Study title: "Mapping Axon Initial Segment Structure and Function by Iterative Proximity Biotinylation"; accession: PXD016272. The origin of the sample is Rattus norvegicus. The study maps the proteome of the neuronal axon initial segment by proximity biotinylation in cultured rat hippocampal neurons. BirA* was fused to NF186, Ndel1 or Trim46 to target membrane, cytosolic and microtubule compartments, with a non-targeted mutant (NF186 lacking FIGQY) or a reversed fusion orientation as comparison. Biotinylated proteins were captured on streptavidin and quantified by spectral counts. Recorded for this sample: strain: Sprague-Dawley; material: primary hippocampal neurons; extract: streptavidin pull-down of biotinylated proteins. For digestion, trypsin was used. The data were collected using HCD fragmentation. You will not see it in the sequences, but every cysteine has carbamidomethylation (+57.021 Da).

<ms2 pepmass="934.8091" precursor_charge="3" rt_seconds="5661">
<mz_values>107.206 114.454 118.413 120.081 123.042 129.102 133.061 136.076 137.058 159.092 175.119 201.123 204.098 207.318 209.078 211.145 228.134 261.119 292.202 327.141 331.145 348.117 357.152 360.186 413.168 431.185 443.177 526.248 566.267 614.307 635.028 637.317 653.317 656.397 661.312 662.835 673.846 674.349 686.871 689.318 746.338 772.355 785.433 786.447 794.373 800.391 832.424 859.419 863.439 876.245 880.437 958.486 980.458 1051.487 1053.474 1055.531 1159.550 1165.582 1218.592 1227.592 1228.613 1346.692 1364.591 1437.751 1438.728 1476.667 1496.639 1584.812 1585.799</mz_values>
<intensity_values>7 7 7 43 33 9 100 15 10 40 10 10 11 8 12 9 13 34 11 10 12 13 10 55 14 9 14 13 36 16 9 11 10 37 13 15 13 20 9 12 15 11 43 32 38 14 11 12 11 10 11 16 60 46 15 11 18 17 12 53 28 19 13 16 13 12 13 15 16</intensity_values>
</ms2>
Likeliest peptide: KLDVTVEPSEEPLFPADELYGIVGAN (90%)
Intensity explained: 39%; Bond coverage: 12 of 25; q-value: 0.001; Peptide ends: one end was not made by the enzyme
Peaks accounted for: 133.061 -> y1, 360.186 -> y4, 785.433 -> b7, 120.081 -> Imm-F, 656.397 -> b6, 261.119 -> y3, 1165.582 -> b21^2, 1437.751 -> b13, 614.307 -> b11^2, 1584.812 -> b14, 662.835 -> b12^2, 136.076 -> Imm-Y, 413.168 -> int(PADE), 443.177 -> int(EPSE), 526.248 -> int(PADEL), 228.134 -> int(VGA), 1218.592 -> y12, 689.318 -> int(PADELY), 1055.531 -> b19^2, 204.098 -> y2, 832.424 -> b15-H2O^2, 653.317 -> int(PSEEPL)